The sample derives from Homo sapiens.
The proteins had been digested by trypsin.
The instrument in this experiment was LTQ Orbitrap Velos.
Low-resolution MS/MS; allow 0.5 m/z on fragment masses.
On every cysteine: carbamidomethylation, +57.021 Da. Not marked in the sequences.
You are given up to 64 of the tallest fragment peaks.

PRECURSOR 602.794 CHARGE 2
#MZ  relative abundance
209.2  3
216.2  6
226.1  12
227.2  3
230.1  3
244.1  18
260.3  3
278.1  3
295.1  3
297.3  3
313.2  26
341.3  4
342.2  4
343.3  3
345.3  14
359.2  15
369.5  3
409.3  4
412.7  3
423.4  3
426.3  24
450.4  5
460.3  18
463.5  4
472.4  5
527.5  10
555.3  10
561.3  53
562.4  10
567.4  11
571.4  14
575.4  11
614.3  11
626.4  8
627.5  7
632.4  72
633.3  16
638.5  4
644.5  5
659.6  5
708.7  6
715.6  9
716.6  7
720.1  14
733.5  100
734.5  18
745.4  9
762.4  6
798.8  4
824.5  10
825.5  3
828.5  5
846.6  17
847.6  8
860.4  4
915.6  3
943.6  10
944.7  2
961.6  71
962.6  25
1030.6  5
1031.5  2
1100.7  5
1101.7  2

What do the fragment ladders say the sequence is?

Precursor: m/z 602.794; charge: 2+; neutral mass: 1203.573 Da.

y ladder, read from the C-terminal end, beginning with water plus a proton (19.018):
y? 345.3: +326.3 = maybe Y + Y
y? 460.3: +115.0 = D
y? 561.3: +101.0 = T
y? 632.4: +71.1 = A
y? 733.5: +101.1 = T
y? 846.6: +113.1 = L/I
y? 961.6: +115.0 = maybe D
Spacing between the final y ion and MH+: 243.0 = a gap that fits D + K/Q, or E + N, or G + W, or R + S (order open)

The b ladder begins at 1.007 (a proton) and is read from the N-terminus:
b2 244.1: +243.1 = a gap that fits D + K/Q, or E + N, or G + W, or R + S (order open)
b3 359.2: +115.1 = maybe D
b? 644.5: +285.3 = a gap that fits E + R, or V + W (order open)
b? 745.4: +100.9 = T
b? 860.4: +115.0 = D
b? 1030.6: +170.2 = a gap that fits A + V, or G + L/I (order open)
The gap from the last b ion to the whole peptide (MH+, less water) is 156.0, which corresponds to R

From these steps alone: <243.1><115.1>LTATD<170.2>R. L stands for leucine or isoleucine, which have the same mass.

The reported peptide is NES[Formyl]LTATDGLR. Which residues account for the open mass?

243.1 Da is NE, whose residues add up to 243.086.
115.1 Da is S[Formyl], whose residues add up to 115.027.
170.2 Da is GL, whose residues add up to 170.106.
Total: 1203.573 Da calculated, 1203.573 Da from the precursor.

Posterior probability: 90%
Fragment assignments: y3 at 345.3, y4 at 460.3, y5 at 561.3, y6 at 632.4, y7 at 733.5, y8 at 846.6, y9 at 961.6, b2 at 244.1, b3 at 359.2, b6 at 644.5, b7 at 745.4, b8 at 860.4, b10 at 1030.6, y6-H2O at 614.3, y8-H2O at 828.5, y9-H2O at 943.6, b2-H2O at 226.1, b3-H2O at 341.3, b3-NH3 at 342.2, b5-H2O at 555.3, b6-H2O at 626.4, a2 at 216.2, y5 M+1 at 562.4, y6 M+1 at 633.3, y7 M+1 at 734.5, y8 M+1 at 847.6, y9-H2O M+1 at 944.7, y9 M+1 at 962.6, b10 M+1 at 1031.5